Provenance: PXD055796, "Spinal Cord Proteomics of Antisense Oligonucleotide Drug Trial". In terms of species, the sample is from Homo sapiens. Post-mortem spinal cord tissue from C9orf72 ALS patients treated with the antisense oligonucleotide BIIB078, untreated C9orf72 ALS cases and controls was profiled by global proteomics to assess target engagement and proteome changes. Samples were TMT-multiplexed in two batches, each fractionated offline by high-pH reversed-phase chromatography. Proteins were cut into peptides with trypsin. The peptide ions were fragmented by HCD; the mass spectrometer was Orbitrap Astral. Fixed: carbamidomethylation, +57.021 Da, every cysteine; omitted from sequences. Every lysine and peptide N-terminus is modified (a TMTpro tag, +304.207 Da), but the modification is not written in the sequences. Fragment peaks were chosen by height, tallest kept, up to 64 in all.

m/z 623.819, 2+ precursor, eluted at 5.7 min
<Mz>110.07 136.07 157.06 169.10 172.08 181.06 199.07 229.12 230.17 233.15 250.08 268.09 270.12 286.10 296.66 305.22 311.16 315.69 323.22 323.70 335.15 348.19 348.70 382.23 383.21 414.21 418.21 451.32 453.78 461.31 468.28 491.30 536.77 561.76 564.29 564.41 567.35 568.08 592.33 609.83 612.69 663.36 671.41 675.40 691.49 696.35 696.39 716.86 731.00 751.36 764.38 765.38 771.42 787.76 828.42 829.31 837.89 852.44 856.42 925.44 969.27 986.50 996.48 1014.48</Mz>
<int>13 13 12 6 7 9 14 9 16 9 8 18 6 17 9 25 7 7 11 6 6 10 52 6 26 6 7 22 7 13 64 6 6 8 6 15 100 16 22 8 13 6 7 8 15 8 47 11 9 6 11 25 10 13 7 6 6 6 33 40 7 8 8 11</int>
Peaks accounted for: 233.15 [y2 +LT]; 468.28 [b1 +Y]; 567.35 [b2 +V]; 696.39 [b3 +E]; 856.42 [b4 +C]; 1014.48 [b6 +SA]; 925.44 [b5-H2O]; 996.48 [b6-H2O]; 828.42 [a4]; 986.50 [a6]; 136.07 [immonium Y]; 305.22 [tag ion]
Shortlist:
* YVECSALT (fairly high, 95%)
Share of listed intensity explained: 39%
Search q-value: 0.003
Precursor neutral mass: 1245.623 Da